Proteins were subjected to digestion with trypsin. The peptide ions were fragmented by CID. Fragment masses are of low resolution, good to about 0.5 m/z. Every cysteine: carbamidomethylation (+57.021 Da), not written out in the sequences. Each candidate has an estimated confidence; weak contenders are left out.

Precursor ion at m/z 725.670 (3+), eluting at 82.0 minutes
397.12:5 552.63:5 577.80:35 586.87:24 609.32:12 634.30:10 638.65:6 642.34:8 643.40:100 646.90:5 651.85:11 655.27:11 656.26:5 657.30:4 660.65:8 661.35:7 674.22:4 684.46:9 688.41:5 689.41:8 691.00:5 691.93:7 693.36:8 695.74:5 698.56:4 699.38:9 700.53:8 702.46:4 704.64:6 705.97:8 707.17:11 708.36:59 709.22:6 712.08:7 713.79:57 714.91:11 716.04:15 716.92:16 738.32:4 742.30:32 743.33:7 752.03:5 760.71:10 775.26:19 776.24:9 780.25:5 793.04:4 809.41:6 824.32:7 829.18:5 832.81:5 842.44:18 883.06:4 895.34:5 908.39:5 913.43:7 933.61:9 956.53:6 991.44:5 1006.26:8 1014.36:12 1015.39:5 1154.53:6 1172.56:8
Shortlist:
1. QAFDEAISELDTLSEESYK (90%)
Modifications: none | Molecular formula: C94H143N21O38 | Calculated monoisotopic mass: 2173.9903 Da | Matched intensity: 27% | Bond coverage: 8 of 18 | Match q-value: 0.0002 | Precursor neutral mass: 2173.988 Da | Order not shown by the fragments: Q1-E5, A6-I7, S8-E9, L10-D11, T12-L13, Y18-K19
Fragment annotation: 708.36 is b13-H2O++, 742.30 is y6, 775.26 is b7, 651.85 is b12-H2O++, 655.27 is y5, 760.71 is b14++, 634.30 is a6, 933.61 is b17++, 776.24 is b7 13C, 743.33 is y6 13C, 956.53 is y8, 656.26 is y5 13C, 991.44 is b9, 397.12 is y3, 793.04 is y14++